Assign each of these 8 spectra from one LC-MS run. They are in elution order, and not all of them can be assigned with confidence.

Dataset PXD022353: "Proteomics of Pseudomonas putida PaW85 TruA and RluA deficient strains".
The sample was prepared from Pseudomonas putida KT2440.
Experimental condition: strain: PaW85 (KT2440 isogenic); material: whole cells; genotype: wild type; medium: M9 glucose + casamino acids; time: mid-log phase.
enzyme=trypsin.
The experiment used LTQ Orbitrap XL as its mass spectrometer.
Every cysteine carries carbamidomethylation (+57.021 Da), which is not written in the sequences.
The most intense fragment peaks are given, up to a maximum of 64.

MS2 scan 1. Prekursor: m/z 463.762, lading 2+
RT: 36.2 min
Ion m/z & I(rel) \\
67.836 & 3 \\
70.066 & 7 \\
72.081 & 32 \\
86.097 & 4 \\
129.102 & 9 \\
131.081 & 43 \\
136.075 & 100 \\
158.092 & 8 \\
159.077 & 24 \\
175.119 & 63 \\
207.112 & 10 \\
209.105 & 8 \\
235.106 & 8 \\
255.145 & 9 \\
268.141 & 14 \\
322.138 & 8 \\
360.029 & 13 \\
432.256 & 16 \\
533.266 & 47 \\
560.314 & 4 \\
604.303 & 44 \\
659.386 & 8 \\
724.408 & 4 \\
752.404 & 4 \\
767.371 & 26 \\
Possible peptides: {"[-17.0265]-QRVQGTVR": "firm"}
Matched intensity: 30%; Cleavages seen: 4 of 7; Protein: Arginine biosynthesis bifunctional protein ArgJ (argJ, P59612); Order not shown by the fragments: Q1-R2, G5-V7
Annotation: 175.119: y1 +R | 432.256: y4 +GTV | 560.314: y5 +Q | 659.386: y6 +V | 268.141: b2 +[-17.0265]-QR | 752.404: b7 | 158.092: y1-NH3 | 724.408: a7 | 72.081: immonium V

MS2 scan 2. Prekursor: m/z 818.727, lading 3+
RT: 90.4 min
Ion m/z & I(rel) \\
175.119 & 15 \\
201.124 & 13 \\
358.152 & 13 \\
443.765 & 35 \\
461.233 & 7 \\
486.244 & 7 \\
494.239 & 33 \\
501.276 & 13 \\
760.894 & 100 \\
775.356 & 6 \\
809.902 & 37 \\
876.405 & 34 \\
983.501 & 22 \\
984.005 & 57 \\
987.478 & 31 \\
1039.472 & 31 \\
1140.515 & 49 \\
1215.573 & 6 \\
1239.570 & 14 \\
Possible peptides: {"VTGSKVNGDEVEVTYTNAEGEQK": "good"}
Matched intensity: 43%; Cleavages seen: 8 of 22; Protein: Dihydrolipoyl dehydrogenase (lpdA, A0AAD0L7N8); Order not shown by the fragments: V1-T2, G3-E10, V11-E12, N17-E19, G20-K23
Annotation: 461.233: y4 | 775.356: y7 +NAE | 876.405: y8 +T | 1039.472: y9 +Y | 1140.515: y10 +T | 1239.570: y11 +V | 201.124: b2 +VT | 987.478: b10 | 494.239: b10²⁺ | 1215.573: b12 +VE

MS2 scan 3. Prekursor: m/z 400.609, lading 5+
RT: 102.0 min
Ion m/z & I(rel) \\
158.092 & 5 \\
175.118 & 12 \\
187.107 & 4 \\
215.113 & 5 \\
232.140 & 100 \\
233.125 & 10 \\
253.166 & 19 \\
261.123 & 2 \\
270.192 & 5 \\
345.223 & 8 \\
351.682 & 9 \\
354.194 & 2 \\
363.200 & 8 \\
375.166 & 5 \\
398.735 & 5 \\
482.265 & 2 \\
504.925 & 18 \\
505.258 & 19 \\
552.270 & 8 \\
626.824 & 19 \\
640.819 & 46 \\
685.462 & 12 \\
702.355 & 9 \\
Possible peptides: {"IRPDKDVDGFHPYNIGR": "good"}
Matched intensity: 77%; Cleavages seen: 7 of 16; Protein: Bifunctional protein FolD 2 (folD2, Q88KM5); Order not shown by the fragments: I1-R2, P3-D4, K5-D6, V7-H11, P12-N14
Annotation: 175.118: y1 +R | 232.140: y2 +G | 345.223: y3 +I | 270.192: b2 +IR | 482.265: b4 +PD | 363.200: b6²⁺ +KD | 640.819: b11²⁺ | 552.270: b14³⁺ +PYN | 158.092: y1-NH3 | 215.113: y2-NH3 | 702.355: y6-NH3 | 351.682: y6-NH3²⁺ | 253.166: b2-NH3 | 233.125: b4-NH3²⁺ | 354.194: b6-H2O²⁺ | 261.123: int. PY | 375.166: int. PYN

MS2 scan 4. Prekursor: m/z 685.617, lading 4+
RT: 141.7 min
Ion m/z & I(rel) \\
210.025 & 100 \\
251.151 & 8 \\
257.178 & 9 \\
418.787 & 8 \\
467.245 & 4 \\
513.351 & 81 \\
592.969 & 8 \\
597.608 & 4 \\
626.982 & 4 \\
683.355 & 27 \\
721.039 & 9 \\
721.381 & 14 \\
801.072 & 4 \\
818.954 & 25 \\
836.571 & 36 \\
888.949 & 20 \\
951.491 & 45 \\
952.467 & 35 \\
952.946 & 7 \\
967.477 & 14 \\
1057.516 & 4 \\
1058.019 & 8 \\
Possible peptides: {"VLWHPCTQMKDHEQLPLIPIKR": "tentative"}
Annotation: 513.351: y4 | 257.178: y4²⁺ | 836.571: y7 +PLI | 418.787: y7²⁺ | 597.608: b14³⁺ | 1057.516: b17²⁺ +LPL | 1058.019: b17²⁺ 13C

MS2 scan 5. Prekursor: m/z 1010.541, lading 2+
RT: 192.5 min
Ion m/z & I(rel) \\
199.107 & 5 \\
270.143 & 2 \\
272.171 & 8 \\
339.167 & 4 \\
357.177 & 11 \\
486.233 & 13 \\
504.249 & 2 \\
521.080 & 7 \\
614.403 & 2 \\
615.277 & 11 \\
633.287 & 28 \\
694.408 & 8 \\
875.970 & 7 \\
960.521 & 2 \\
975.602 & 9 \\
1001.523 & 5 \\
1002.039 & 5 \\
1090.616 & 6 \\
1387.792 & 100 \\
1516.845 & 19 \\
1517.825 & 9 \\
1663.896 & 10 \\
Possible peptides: {"TPASFEPSIDYVVTKLPR": "firm"}
Matched intensity: 93%; Cleavages seen: 9 of 17; Protein: Carbamoyl phosphate synthase large chain (carB, Q88DU6); Order not shown by the fragments: T1-P2, P7-I9, Y11-V13, T14-L16, P17-R18
Annotation: 272.171: y2 +PR | 614.403: y5 +TKL | 975.602: y8 +YVV | 1090.616: y9 +D | 1387.792: y12 +PSI | 694.408: y12²⁺ | 1516.845: y13 +E | 1663.896: y14 +F | 875.970: y15²⁺ +S | 199.107: b2 +TP | 270.143: b3 +A | 357.177: b4 +S | 504.249: b5 +F | 633.287: b6 +E | 339.167: b4-H2O | 486.233: b5-H2O | 615.277: b6-H2O | 1001.523: p-H2O²⁺ | 1002.039: p-NH3²⁺

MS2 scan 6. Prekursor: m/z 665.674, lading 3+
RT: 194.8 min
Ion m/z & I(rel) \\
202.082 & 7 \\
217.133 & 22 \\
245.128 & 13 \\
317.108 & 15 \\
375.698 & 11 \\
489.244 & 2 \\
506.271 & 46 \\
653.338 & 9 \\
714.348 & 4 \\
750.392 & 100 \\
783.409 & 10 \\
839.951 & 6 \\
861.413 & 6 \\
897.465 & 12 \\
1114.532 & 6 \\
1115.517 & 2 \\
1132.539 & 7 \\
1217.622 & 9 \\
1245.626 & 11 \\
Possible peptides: {"SNDIQRFPSSLPFPFSR": "firm"}
Matched intensity: 93%; Cleavages seen: 9 of 16; Protein: Endoribonuclease (PP_2247, Q88KP3); Order not shown by the fragments: S1-N2, Q5-R6, P8-S10, P14-R17
Annotation: 506.271: y4 | 653.338: y5 +F | 750.392: y6 +P | 375.698: y6²⁺ | 783.409: y13²⁺ | 839.951: y14²⁺ +I | 897.465: y15²⁺ +D | 202.082: b2 +SN | 317.108: b3 +D | 714.348: b6 +IQR | 861.413: b7 +F | 1132.539: b10 +PSS | 1245.626: b11 +L | 245.128: y2-NH3 | 489.244: y4-NH3 | 1114.532: b10-H2O | 1115.517: b10-NH3 | 1217.622: a11

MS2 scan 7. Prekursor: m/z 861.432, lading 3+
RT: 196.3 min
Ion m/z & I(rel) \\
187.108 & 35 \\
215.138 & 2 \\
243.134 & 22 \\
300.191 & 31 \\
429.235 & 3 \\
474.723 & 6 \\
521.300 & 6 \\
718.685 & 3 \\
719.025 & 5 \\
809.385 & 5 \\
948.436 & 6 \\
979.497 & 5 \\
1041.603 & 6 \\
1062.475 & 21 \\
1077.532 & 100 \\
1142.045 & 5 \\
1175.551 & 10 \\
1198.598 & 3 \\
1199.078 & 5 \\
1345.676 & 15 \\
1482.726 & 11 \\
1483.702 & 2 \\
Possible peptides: {"SVLEPGFEGAIHGIIGGPPCQGFSR": "good"}
Matched intensity: 88%; Cleavages seen: 8 of 24; Protein: DNA (cytosine-5-)-methyltransferase (PP_3989, Q88FU3); Order not shown by the fragments: S1-V2, P5-I11, G13-I14, P18-R25
Annotation: 948.436: y8 | 474.723: y8²⁺ | 1062.475: y10 +GG | 1175.551: y11 +I | 1345.676: y13 +GI | 1482.726: y14 +H | 1077.532: y21²⁺ | 1142.045: y22²⁺ +E | 1198.598: y23²⁺ +L | 187.108: b2 +SV | 300.191: b3 +L | 429.235: b4 +E | 215.138: int. LE-CO | 243.134: int. LE

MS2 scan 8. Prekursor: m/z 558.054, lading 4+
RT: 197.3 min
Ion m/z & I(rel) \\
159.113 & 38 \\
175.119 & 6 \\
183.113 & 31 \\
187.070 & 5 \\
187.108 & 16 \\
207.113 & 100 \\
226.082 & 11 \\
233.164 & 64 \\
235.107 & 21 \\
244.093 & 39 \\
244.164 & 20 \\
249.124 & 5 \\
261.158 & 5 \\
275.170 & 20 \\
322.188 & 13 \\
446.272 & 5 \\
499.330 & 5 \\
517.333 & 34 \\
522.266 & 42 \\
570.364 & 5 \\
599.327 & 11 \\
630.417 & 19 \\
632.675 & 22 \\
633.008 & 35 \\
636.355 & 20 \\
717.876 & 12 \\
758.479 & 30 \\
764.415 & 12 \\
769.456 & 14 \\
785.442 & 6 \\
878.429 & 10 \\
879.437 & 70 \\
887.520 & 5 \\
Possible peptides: {"KLGTVAQAVDQACEGAISAVLK": "good"}
Matched intensity: 15%; Cleavages seen: 7 of 21; Protein: Probable cytosol aminopeptidase (pepA, Q88P73); Order not shown by the fragments: K1-V5, Q7-A8, V9-C13, G15-A16, S18-K22
Annotation: 517.333: y5 | 630.417: y6 +I | 758.479: y8 +GA | 887.520: y9 +E | 499.330: b5 | 570.364: b6 +A | 769.456: b8 +QA